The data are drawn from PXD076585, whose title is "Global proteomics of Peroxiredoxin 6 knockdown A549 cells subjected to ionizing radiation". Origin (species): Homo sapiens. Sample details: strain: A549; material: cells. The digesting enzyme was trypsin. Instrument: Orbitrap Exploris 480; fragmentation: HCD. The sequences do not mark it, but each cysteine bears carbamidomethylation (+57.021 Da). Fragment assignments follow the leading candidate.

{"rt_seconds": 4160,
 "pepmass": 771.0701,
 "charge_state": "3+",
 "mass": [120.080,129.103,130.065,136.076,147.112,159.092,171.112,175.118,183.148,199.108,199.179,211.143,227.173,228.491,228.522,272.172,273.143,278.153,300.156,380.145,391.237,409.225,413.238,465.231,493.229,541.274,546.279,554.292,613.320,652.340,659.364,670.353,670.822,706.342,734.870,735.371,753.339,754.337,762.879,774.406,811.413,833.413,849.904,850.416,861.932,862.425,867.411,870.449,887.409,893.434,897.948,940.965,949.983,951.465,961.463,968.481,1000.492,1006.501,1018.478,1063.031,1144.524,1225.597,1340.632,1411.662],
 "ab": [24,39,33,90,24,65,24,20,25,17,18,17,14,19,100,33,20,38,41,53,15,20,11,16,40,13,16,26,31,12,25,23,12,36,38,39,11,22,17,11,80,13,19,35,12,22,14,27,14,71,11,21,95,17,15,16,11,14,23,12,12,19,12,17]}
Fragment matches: 175.12: y1, 300.16: b3, 413.24: b4, 546.28: y4, 659.36: y5, 734.87: b14(2+), 735.37: b14(2+) isotope, 849.90: y15(2+), 893.43: y16(2+), 940.97: y17-H2O(2+), 949.98: y17(2+), 1006.50: y18(2+)
First choice: ADLLLSTQ[Deamidated]PGREEGSPLELER
Match probability: 0.40
Observed mass: 2310.188 Da